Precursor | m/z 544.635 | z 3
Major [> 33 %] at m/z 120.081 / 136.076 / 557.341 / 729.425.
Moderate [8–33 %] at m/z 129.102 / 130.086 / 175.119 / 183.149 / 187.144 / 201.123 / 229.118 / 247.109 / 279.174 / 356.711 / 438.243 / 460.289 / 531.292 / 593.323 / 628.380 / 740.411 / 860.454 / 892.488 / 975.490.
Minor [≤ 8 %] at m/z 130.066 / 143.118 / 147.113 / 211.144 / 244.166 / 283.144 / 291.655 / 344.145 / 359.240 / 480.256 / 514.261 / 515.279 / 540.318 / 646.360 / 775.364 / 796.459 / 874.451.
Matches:
  HKVDIFYTAPTAIR - secure, 99%
Mods: none
Chemical formula: C76H118N20O20
Bond coverage: 8 of 13
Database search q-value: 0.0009
Protein match: Acetyl-coenzyme A synthetase (acs, A0ABX6EJQ9)
Location: 345-358
Observed mass: 1630.883 Da
Residues the ladder does not order: H1-D4, I5-F6, A12-I13
Fragment annotation:
m/z 120.081: immonium F
m/z 136.076: immonium Y
m/z 175.119: y1+
m/z 201.123: DI-CO internal
m/z 229.118: DI internal
m/z 279.174: y5++
m/z 359.240: y3+
m/z 460.289: y4+
m/z 480.256: b4+
m/z 540.318: y5-NH3+
m/z 557.341: y5+
m/z 628.380: y6+
m/z 729.425: y7+
m/z 740.411: b6+
m/z 892.488: y8+

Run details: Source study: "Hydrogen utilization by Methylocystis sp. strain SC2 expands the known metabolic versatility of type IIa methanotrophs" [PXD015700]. This one is from Methylocystis hydrogenophila. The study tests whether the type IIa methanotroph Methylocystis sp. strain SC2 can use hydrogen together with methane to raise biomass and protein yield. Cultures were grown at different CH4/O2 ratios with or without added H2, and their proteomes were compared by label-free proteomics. Conditions of this sample: strain: SC2; material: cells. The digesting enzyme was trypsin. Acquisition instrument: Q Exactive.